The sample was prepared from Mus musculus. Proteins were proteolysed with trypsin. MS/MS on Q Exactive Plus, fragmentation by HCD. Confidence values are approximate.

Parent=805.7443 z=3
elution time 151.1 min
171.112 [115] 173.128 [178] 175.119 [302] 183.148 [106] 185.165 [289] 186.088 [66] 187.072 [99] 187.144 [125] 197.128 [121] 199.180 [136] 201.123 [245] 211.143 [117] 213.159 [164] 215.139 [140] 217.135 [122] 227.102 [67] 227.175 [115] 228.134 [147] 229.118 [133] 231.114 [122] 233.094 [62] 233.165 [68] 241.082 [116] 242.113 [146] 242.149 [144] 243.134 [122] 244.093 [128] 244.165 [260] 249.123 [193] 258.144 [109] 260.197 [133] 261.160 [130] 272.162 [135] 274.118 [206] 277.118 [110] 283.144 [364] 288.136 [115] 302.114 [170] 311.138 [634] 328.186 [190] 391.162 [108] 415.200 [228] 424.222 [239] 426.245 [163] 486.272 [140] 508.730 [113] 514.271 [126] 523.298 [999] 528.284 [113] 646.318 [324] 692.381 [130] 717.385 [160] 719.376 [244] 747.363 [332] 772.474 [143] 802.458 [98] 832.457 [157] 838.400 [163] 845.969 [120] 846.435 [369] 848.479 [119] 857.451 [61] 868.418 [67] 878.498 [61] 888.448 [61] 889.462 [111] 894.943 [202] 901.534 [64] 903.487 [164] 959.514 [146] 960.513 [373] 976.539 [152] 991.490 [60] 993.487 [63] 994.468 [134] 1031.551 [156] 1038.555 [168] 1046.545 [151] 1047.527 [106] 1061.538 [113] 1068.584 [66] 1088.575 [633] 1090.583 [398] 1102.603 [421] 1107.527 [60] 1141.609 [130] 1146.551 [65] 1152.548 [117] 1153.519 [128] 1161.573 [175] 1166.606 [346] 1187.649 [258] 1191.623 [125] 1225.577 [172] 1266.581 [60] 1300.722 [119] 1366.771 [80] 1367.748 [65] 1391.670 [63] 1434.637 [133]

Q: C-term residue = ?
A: R = arginine.

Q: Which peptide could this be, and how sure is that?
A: {"LVDWIILQC[+57.0215]AEDIEH[+57.0215]PPPGR": "90%"}

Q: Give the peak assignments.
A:
| m/z | ion |
|---|---|
| 175.119 | y1 |
| 185.165 | a2 |
| 213.159 | b2 |
| 328.186 | b3 |
| 415.200 | y7-NH3++ |
| 426.245 | y4 |
| 486.272 | a4 |
| 514.271 | b4 |
| 523.298 | y5 |
| 528.284 | int(DWII) |
| 717.385 | y6 |
| 838.400 | y14++ |
| 846.435 | y7 |
| 894.943 | y15++ |
| 959.514 | y8 |
| 1141.609 | b9 |
| 1434.637 | y12 |

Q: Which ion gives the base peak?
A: At m/z 523.298: y5, corresponding to the last 5 residues (PPPGR), charge 1+.

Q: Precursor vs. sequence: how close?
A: The calculated m/z comes out at 805.7424, for an error of +2.4 ppm.

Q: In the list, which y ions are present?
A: y1, y4, y5, y6, y7, y8, y12, y14 and y15.